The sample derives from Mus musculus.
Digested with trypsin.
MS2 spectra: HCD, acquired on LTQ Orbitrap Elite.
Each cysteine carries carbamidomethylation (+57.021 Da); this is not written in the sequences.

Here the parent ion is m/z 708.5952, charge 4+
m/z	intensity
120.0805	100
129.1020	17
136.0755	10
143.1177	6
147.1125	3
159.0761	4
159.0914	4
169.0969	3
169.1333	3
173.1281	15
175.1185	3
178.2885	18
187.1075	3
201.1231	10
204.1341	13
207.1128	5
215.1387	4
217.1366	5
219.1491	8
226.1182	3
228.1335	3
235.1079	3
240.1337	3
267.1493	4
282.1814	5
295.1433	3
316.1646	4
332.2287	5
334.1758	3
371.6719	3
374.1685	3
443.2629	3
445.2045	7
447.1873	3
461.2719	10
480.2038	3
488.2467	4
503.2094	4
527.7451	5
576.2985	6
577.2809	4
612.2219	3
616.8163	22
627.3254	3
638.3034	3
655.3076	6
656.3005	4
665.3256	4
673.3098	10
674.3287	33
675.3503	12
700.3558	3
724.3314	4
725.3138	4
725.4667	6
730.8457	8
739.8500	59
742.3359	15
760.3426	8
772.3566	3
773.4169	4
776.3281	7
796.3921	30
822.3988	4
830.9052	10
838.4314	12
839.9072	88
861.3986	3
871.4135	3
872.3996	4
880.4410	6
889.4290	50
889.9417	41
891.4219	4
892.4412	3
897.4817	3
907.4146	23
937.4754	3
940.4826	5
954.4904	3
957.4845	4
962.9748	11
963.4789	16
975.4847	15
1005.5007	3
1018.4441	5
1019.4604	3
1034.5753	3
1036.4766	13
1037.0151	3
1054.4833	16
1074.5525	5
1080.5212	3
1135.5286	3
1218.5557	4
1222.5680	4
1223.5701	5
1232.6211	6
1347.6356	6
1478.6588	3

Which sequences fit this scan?
TGSQEGLSFFVSLMDGTVHYVDEKGK
Certainty: high

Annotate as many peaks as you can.
120.0805 (Imm-F), 839.9072 (y15^2+), 739.8500 (y13^2+), 674.3287 (y12^2+), 796.3921 (y14^2+), 907.4146 (b9), 616.8163 (y11^2+), 129.1020 (y1-18), 1054.4833 (b10), 963.4789 (y17^2+ isotope), 975.4847 (y8), 173.1281 (int(LS-28)), 742.3359 (b8-18), 204.1341 (y2), 1036.4766 (b10-18), 838.4314 (y7), 962.9748 (y17^2+), 673.3098 (b7), 136.0755 (Imm-Y), 201.1231 (int(LS)), 830.9052 (y15-18^2+), 461.2719 (y4), 760.3426 (b8), 730.8457 (y13-18^2+), 1232.6211 (y11), 880.4410 (y16-18^2+), 655.3076 (b7-18), 576.2985 (y5), 332.2287 (y3), 1074.5525 (y9), 1223.5701 (b12-18 isotope), 207.1128 (int(SF-28)), 267.1493 (int(FF-28)), 488.2467 (y8^2+), 503.2094 (b5), 159.0761 (b2), 1222.5680 (b12-18), 316.1646 (int(FVS-18)), 665.3256 (y12-18^2+), 957.4845 (y8-18), 295.1433 (int(FF)), 334.1758 (int(FVS)), 374.1685 (b4), 443.2629 (y4-18), 187.1075 (y2-17), 235.1079 (int(SF)), 447.1873 (int(SLMD)), 147.1125 (y1)